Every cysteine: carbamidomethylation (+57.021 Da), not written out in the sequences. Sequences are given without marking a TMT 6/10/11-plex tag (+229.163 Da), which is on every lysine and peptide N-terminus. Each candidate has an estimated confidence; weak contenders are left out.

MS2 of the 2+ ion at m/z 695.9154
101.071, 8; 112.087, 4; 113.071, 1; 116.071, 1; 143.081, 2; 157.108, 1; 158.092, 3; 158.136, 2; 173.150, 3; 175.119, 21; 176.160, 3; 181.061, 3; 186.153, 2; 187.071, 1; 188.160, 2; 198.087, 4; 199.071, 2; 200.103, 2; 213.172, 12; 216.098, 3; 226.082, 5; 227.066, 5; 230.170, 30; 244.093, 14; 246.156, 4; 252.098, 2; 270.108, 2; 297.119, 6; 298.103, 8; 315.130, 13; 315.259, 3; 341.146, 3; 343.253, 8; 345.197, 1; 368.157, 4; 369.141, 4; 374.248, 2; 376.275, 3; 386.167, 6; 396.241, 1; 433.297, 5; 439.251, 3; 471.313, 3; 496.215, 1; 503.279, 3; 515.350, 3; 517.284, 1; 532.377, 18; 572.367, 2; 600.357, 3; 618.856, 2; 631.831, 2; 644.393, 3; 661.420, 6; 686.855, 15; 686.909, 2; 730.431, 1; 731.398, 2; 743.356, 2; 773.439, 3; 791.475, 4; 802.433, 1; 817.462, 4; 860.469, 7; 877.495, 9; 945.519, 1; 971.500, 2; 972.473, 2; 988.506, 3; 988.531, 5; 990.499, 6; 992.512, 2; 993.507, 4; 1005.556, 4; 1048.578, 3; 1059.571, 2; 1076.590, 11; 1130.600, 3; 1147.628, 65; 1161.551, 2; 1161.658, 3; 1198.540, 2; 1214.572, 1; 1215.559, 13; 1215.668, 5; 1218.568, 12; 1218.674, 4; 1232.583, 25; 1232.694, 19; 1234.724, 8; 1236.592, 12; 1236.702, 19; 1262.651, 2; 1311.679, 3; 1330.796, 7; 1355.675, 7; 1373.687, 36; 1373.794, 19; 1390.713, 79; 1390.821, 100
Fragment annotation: Q immonium (101.071), R-NH3 immonium (112.087), y1-H2O (157.108), y1-NH3 (158.092), y1 (175.119), whole tag (230.170), a1 (315.259), b1 (343.253), y5++ (396.241), b2 (471.313), y2-NH3 (515.350), y2 (532.377), b3 (600.357), prec-H2O++ (686.909), b4 (731.398), y5 (791.475), b5 (802.433), y7 (1048.578), prec (1390.821)
Call: LQEMAGKR
Estimated probability: 90%
Mods: only the fixed ones
Calculated mass: 1389.8168 Da
Error: -0.4 ppm
Measured neutral mass: 1389.816 Da

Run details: Source organism: Homo sapiens. Experimental condition: material: esophageal biopsy; multiplexed: Barrett's esophagus, paired adjacent normal and non-Barrett's control biopsies. Proteins were digested with trypsin. These spectra were measured on Q Exactive HF-X. Processing: isotope clusters collapsed and converted to charge 1; other peaks left as measured.